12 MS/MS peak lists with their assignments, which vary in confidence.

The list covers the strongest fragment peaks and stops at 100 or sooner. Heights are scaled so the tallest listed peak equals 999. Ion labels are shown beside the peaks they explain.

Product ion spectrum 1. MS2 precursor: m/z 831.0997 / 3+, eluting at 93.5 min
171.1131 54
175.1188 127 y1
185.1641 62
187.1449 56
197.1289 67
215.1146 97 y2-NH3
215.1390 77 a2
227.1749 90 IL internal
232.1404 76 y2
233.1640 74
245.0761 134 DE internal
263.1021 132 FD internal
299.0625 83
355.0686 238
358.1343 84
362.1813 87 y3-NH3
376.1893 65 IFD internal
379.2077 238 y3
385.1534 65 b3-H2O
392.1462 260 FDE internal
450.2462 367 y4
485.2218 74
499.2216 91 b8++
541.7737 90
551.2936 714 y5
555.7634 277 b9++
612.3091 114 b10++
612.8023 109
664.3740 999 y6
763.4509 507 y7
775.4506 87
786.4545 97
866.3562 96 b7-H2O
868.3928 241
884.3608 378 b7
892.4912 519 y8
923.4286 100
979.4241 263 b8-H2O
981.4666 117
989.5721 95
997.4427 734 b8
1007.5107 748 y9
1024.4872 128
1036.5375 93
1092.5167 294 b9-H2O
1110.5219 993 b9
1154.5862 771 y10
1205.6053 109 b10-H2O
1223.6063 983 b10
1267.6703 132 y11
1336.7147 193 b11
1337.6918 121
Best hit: EIC[+57.0215]TQHN[+0.9840]ILLIFDEVITAFGR via the M+1 peak, probability 75%; EIC[+57.0215]TQ[+0.9840]HNILLIFDEVITAFGR via the M+1 peak, probability 10%

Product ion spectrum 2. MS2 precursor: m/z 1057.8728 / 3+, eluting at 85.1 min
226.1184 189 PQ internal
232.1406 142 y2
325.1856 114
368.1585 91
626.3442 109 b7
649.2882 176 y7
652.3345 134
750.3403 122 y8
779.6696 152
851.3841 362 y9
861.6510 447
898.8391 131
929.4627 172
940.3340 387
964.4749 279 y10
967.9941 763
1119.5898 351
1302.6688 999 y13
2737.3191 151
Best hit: GALVDAVVNAVEHYSELTPQLLTTGGTSDGR via the M+1 peak, probability 55%

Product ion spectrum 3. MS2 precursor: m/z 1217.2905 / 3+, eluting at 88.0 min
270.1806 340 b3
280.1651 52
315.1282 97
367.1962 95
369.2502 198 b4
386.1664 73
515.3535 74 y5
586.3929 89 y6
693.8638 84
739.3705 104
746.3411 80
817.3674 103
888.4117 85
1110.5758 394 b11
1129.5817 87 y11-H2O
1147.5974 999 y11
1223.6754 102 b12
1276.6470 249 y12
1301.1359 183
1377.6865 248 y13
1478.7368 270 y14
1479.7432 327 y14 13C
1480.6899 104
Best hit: AVVVLDGQDNVLYSELVNEITTEPN[+0.9840]YDAALAALK via the M+1 peak, probability 90%
Mods: deamidation on N25; Molecular formula: C162H258N38O57; Bond coverage: 10 of 33

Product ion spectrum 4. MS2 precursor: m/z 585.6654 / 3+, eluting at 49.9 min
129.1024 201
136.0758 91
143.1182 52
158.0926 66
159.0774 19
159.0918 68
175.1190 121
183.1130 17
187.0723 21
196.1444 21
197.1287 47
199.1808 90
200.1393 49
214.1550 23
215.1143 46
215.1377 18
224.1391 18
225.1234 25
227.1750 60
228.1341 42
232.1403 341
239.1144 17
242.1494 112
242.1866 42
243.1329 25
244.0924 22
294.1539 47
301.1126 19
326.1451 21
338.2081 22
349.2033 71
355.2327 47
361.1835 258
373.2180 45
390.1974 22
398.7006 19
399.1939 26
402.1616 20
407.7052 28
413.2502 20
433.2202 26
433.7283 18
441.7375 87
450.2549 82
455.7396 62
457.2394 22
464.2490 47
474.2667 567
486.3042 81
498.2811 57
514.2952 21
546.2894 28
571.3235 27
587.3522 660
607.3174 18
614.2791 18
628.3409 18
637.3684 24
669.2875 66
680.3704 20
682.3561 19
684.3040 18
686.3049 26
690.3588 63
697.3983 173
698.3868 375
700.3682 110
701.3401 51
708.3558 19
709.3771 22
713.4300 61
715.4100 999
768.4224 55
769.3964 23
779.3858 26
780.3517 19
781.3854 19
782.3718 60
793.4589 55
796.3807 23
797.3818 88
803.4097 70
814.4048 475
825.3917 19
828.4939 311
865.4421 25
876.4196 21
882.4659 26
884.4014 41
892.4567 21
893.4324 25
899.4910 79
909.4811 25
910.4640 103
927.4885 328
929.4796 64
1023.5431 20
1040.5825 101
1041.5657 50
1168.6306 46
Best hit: not identified

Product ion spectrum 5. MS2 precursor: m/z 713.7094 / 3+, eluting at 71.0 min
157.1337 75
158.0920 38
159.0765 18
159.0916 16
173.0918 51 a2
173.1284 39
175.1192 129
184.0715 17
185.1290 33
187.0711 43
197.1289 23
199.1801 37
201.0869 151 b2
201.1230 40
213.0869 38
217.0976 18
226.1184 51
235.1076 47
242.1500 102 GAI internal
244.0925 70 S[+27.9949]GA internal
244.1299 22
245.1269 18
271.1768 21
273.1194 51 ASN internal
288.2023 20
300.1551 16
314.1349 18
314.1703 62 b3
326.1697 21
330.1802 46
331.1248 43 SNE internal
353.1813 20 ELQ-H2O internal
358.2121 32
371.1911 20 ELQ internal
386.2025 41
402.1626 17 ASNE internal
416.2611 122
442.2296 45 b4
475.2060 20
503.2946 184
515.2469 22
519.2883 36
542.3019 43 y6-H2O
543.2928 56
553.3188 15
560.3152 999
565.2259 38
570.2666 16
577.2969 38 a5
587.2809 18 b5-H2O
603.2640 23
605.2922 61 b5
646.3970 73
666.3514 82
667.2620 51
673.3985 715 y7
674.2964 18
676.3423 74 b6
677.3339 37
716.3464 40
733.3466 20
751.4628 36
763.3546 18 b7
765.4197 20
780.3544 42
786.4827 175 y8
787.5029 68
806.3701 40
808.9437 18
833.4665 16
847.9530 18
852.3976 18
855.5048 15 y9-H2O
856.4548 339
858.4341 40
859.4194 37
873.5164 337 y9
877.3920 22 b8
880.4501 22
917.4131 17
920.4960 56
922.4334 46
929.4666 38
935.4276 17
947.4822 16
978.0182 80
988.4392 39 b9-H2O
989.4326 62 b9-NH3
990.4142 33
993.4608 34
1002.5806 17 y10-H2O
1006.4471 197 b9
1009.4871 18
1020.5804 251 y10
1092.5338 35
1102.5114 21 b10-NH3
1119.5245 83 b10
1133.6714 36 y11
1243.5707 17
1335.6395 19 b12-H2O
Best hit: AELQYASNELFSLIGS[+27.9949]GAIK, probability 80%

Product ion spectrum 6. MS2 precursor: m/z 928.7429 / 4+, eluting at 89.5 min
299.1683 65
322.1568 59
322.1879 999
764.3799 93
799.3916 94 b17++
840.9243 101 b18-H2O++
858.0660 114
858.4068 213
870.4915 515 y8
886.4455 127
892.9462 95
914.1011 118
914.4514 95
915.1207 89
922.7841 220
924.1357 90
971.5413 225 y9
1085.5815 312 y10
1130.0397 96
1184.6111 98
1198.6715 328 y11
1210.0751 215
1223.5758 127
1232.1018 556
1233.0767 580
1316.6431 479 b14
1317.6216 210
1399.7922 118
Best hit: TLGVGTHGTTYGGNPLATAVAGAVFSIINTPEVLD[+14.0157]GVK, probability 20%; TLGVGTHGTTYGGNPLATAVAGAVFSIINTPE[+14.0157]VLDGVK, probability 15%
Positional isomers that this scan does not fully resolve.

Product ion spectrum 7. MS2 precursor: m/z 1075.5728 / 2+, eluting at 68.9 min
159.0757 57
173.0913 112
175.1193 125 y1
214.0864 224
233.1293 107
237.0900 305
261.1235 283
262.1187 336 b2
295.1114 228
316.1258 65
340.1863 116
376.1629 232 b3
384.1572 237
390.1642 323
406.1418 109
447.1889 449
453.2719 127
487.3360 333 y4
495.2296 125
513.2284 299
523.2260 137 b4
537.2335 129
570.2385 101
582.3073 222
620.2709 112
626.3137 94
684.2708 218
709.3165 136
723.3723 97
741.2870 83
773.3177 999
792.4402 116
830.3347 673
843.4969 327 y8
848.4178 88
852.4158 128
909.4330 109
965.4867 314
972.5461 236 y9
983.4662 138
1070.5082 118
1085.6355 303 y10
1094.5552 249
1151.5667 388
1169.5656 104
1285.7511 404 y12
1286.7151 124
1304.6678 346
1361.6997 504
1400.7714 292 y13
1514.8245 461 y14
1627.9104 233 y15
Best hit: FNNFINDSLLQ[+0.9840]GAIDALKR, probability 99%
Mods: deamidation on Q11; Molecular formula: C96H152N26O30; Error: +6.6 ppm; Bond coverage: 11 of 18; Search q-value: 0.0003

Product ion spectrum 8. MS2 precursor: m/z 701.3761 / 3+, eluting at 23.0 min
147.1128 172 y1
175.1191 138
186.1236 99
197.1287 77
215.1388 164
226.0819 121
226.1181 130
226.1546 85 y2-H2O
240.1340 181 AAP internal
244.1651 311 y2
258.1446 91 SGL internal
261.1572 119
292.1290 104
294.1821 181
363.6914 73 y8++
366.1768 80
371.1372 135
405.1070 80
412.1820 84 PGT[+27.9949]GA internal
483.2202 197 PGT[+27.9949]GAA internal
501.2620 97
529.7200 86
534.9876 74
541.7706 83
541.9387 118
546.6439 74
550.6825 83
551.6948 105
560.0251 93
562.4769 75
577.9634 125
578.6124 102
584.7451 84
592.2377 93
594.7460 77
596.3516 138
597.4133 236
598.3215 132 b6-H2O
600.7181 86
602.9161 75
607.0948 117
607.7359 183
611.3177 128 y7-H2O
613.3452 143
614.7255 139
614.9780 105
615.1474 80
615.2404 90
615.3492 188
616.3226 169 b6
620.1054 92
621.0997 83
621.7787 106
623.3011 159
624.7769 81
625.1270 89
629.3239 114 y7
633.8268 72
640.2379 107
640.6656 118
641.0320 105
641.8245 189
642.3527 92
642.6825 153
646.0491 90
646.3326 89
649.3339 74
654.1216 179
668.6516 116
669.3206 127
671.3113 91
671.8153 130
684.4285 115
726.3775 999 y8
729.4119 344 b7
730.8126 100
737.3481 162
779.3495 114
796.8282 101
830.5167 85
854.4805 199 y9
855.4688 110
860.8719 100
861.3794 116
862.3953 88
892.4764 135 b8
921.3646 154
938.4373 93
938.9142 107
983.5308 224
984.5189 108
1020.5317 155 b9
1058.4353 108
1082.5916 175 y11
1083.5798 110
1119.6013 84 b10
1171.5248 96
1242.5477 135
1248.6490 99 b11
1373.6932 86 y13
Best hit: KTESGLLYQVEKPGT[+27.9949]GAAPK, probability 80%

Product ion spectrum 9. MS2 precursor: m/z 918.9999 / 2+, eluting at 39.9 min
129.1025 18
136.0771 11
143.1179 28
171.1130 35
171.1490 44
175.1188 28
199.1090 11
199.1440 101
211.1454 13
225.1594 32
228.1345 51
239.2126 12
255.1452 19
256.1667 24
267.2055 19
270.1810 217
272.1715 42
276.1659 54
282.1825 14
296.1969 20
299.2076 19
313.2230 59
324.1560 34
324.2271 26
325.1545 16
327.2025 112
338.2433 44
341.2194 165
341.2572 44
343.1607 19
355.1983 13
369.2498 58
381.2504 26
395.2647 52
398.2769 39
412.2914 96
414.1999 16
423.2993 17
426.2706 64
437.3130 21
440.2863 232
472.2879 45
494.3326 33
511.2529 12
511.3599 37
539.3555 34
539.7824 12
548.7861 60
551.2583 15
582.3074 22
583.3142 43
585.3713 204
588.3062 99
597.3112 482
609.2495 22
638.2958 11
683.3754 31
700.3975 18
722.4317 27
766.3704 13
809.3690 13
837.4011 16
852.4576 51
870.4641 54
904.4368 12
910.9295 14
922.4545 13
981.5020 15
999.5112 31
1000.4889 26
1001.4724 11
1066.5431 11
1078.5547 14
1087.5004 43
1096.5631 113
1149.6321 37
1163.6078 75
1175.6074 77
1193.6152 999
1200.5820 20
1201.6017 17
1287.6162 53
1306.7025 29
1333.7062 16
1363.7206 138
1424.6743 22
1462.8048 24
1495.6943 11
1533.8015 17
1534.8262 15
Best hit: none found

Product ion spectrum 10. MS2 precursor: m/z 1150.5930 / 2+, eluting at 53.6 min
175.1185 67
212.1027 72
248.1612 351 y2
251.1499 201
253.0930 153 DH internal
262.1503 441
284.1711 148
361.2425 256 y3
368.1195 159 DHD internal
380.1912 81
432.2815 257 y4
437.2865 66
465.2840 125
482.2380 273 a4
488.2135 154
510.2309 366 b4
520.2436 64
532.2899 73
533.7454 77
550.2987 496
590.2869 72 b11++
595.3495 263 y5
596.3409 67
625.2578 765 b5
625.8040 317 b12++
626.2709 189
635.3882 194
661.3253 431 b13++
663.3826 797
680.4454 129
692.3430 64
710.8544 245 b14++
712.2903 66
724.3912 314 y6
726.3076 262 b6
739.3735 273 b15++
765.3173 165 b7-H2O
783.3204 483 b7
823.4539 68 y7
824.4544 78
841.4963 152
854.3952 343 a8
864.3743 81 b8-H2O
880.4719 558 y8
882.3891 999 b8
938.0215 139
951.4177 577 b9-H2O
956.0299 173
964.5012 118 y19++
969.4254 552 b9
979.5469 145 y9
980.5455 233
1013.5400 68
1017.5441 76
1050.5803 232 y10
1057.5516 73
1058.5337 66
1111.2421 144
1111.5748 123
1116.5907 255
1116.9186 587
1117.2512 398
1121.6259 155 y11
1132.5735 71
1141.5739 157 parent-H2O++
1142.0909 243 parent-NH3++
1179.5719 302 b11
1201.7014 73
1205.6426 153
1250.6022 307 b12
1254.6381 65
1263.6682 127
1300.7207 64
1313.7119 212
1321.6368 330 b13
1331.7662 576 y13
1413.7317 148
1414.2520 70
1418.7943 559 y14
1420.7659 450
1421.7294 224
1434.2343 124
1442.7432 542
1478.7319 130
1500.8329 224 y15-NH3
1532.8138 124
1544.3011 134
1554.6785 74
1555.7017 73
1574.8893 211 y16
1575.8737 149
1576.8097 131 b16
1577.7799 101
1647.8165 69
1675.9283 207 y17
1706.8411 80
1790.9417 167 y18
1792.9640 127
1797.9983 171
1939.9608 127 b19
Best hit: [+57.0215]-LSDHDTGVSPLAAVGVEYALTK, probability 60%; LSD[+57.0215]HDTGVSPLAAVGVEYALTK, probability 5%; LSDH[+57.0215]DTGVSPLAAVGVEYALTK, probability 5%
Positional isomers that this scan does not fully resolve.

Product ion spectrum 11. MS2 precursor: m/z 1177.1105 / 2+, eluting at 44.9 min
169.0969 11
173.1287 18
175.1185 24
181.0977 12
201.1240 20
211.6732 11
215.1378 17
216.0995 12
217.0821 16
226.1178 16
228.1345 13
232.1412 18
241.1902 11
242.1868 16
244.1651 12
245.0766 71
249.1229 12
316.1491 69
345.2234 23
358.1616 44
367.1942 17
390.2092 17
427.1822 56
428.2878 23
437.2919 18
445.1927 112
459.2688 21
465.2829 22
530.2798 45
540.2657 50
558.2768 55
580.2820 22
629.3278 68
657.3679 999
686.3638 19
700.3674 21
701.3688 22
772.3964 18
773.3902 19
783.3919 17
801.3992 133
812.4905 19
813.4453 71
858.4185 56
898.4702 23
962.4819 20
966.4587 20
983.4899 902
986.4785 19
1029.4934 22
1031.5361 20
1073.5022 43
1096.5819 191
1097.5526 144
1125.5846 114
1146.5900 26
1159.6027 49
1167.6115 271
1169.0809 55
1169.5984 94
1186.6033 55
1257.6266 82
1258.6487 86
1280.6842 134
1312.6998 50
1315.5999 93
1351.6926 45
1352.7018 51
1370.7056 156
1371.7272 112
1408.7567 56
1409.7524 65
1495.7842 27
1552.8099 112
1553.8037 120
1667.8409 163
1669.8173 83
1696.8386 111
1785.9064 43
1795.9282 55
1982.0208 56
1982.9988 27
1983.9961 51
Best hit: no peptide assigned

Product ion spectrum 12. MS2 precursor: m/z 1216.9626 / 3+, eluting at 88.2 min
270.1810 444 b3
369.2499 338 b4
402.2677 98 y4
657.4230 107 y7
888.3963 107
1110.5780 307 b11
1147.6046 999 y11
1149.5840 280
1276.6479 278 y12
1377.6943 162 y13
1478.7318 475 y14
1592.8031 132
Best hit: AVVVLDGQDNVLYSELVNEITTEPN[+0.9840]YDAALAALK, probability 85%
Mods: deamidation on N25; Molecular formula: C162H258N38O57; Error: +5.5 ppm; Bond coverage: 9 of 33; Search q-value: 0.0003

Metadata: The sample was digested using trypsin. Acquisition: HCD on Q Exactive HF.